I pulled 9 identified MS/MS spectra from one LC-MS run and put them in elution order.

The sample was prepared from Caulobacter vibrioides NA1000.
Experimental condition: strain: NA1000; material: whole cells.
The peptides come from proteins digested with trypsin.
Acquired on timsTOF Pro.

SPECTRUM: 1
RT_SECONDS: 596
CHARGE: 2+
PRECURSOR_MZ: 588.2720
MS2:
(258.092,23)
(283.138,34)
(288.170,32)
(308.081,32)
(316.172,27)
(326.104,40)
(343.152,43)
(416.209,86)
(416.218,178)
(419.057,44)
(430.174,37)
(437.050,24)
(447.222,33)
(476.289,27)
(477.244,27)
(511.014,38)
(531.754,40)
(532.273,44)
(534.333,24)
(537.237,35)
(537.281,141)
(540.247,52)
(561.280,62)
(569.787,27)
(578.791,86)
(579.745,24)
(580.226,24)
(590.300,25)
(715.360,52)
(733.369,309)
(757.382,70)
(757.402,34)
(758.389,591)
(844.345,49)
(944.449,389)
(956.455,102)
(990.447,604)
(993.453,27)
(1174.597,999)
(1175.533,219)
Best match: NAPC(+57.02)PC(+57.02)GSGKK (probable)
Matched intensity: 27%
Protein: Protein translocase subunit SecA (secA, B8H392)
Taxon: Caulobacter vibrioides
Explained peaks: y9 (990.447), y7 (733.369), p (1175.533), y7-H2O (715.360), b3 (283.138), y5 (476.289), p-NH3^2 (579.745)

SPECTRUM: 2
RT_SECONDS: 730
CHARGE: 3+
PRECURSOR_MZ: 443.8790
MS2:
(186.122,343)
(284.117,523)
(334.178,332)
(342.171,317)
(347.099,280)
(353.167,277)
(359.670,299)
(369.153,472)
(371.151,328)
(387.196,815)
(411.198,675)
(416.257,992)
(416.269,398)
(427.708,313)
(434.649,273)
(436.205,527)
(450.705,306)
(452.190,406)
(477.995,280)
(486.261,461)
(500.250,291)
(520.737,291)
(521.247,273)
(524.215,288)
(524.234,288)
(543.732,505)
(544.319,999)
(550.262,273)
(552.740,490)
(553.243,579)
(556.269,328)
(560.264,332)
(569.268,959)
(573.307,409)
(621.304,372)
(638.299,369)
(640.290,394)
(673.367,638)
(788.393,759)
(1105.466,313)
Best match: KPGESGHSVM(+15.99)ER (probable)
Matched intensity: 20%
Protein: diguanylate cyclase (dgcB, A0A0H3CAN8)
Taxon: Caulobacter vibrioides
Explained peaks: y3-CH4SO (387.196), y10^2 isotope (553.243), y10-H2O^2 (543.732), y10^2 (552.740), b6 (556.269), y8-H2O^2 (450.705), y9^2 (524.234), y4 (550.262)

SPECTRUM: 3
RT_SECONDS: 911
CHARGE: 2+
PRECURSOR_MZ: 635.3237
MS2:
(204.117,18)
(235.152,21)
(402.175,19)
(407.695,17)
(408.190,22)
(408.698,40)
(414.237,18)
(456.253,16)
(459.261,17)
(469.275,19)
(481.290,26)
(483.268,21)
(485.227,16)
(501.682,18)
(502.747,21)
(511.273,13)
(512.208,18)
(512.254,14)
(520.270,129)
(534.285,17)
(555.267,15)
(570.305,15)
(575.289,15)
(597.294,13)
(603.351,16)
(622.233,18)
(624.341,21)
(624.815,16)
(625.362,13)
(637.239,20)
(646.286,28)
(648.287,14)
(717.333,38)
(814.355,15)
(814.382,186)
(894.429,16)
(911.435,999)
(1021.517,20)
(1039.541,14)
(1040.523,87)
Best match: MVKPPAGGNEGGR (probable)
Matched intensity: 69%
Protein: Ribosomal RNA large subunit methyltransferase E (rlmE, Q9A7V4)
Taxon: Caulobacter vibrioides
Explained peaks: y10 (911.435), y9 (814.382), y11^2 (520.270), y8 (717.333), y7 (646.286), y11-H2O (1021.517), y9^2 (407.695), y11 (1039.541)

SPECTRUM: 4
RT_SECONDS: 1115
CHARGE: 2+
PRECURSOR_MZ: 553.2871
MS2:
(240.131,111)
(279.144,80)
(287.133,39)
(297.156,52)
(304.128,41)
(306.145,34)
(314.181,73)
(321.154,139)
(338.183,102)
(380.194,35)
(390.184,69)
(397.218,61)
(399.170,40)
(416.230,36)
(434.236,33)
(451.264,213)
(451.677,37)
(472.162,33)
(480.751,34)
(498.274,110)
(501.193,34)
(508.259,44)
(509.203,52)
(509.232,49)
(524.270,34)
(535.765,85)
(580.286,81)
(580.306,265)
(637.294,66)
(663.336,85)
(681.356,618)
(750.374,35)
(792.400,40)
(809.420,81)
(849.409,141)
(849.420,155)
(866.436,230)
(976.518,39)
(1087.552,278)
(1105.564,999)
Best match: (-17.03)-QKGQTEIYR (secure)
Matched intensity: 74%
Protein: Nitrogen regulatory protein P-II (glnK, A0A0H3C7U8)
Taxon: Caulobacter vibrioides
Explained peaks: p (1105.564), y5 (681.356), y4 (580.306), y7 (866.436), y3 (451.264), y7-NH3 (849.409), y2-NH3 (321.154), b2 (240.131), y2 (338.183), y5-H2O (663.336), y6 (809.420), b3-H2O (279.144), int(KGQ) (314.181), b6-H2O (637.294), b3 (297.156), b5-NH3 (509.232), b5-H2O (508.259), y6-NH3 (792.400), y8-H2O (976.518), int(GQT) (287.133), b7-H2O (750.374), y3-NH3 (434.236)

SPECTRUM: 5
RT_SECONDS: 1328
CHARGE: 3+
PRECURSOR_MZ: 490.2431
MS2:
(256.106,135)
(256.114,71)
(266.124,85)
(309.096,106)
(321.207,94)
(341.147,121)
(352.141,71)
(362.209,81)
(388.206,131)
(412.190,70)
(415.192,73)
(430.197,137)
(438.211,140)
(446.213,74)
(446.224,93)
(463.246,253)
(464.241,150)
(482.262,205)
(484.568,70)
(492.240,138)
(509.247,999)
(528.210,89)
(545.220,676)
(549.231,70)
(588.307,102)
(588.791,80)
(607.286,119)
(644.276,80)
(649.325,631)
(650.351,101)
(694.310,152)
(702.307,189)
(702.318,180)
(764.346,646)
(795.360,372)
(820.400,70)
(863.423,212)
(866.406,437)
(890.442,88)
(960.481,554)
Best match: HGVGSAPVDWC(+57.02)KR (secure)
Matched intensity: 45%
Protein: Arginine biosynthesis bifunctional protein ArgJ (argJ, Q9A3Y4)
Taxon: Caulobacter vibrioides
Explained peaks: b6 (509.247), y5 (764.346), y4 (649.325), y7 (960.481), y3 (463.246), y6 (863.423), b5 (438.211), y3-NH3 (446.213), p-NH3^3 (484.568), b9 (820.400)

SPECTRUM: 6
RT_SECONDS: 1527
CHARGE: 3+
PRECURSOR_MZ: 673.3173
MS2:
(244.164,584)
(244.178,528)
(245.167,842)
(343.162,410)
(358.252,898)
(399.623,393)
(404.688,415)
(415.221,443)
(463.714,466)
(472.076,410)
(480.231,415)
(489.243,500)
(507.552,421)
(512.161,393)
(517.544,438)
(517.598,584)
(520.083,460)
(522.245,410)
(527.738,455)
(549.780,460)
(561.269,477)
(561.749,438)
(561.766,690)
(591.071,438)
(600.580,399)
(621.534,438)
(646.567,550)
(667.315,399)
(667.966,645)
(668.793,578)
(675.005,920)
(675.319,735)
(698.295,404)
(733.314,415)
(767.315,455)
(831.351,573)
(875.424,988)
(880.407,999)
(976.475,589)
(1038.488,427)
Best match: AAM(+15.99)KEQFGYTNEM(+15.99)QIPK (probable)
Matched intensity: 27%
Protein: Large ribosomal subunit protein uL5 (rplE, B8H4E6)
Taxon: Caulobacter vibrioides
Explained peaks: y7 (875.424), b6 (675.319), y9-NH3^2 (561.766), y8 (976.475), y2 (244.164), b14^2 (831.351), y9-H2O^2 (561.269), b13^2 (767.315), y8-NH3^2 (480.231), p-H2O^3 (667.315)

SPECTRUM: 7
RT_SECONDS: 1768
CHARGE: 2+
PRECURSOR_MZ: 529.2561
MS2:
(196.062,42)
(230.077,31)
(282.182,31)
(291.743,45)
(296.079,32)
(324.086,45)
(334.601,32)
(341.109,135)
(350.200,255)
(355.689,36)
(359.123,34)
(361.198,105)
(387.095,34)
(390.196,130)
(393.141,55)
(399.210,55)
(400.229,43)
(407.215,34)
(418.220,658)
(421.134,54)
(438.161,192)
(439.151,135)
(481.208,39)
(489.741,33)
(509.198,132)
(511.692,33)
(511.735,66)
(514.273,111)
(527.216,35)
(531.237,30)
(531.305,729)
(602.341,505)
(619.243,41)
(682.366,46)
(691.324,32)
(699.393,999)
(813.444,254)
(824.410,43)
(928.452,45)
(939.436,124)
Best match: EDNPALGWR (secure)
Matched intensity: 80%
Protein: phosphoenolpyruvate--protein phosphotransferase (ptsP, A0A0H3C823)
Taxon: Caulobacter vibrioides
Explained peaks: y6 (699.393), y4 (531.305), y3 (418.220), y5 (602.341), y6^2 (350.200), y7 (813.444), b4-H2O (438.161), b4-NH3 (439.151), b3-H2O (341.109), b5-H2O (509.198), y4-NH3 (514.273), y2 (361.198), y6-NH3 (682.366), b5 (527.216), b3 (359.123), int(DN) (230.077), int(PAL) (282.182)

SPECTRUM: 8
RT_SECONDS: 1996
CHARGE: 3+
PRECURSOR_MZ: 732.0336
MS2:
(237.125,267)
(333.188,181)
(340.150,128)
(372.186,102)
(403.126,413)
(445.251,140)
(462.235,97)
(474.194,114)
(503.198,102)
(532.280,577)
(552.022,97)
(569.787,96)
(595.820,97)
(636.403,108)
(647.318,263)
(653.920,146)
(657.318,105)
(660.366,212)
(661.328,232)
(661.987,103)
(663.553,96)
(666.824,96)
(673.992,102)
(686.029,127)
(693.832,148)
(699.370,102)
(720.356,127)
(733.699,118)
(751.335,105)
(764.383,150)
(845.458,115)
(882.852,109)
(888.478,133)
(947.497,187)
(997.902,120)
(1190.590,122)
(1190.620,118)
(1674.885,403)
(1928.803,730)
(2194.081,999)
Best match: ESGM(+15.99)VINEKPFTIAEAQSAR (probable)
Matched intensity: 42%
Protein: Probable branched-chain-amino-acid aminotransferase (CCNA_01818, A0A0H3CAD9)
Taxon: Caulobacter vibrioides
Explained peaks: p (2194.081), y5 (532.280), b4-H2O (403.126), y15 (1674.885), y6 (661.328), y3 (333.188), y11 (1190.620), y8 (845.458), int(NEK) (372.186), y11^2 (595.820)

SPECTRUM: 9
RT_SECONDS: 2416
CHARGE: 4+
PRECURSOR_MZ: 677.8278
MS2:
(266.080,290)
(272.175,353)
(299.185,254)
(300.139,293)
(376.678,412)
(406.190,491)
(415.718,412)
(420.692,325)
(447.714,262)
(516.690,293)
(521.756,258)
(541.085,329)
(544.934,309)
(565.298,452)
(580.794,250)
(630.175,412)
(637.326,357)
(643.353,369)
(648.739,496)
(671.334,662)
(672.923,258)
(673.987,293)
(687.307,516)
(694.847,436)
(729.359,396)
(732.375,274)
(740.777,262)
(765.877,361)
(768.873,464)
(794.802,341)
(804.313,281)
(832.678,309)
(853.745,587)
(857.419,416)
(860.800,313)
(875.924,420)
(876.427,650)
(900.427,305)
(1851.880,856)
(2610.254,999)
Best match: VAGKDEAWTTNFDIWSRPLDGSDK (probable)
Matched intensity: 33%
Protein: Acylamino-acid-releasing enzyme (CCNA_02065, A0A0H3C9P9)
Taxon: Caulobacter vibrioides
Explained peaks: y16 (1851.880), b7 (671.334), y15^2 isotope (876.427), y4 (406.190), y12^2 (694.847), y15^2 (875.924), b8 (857.419), b14-H2O^2 (765.877), y11^2 (637.326), b8-NH3^2 (420.692), y10^2 (580.794)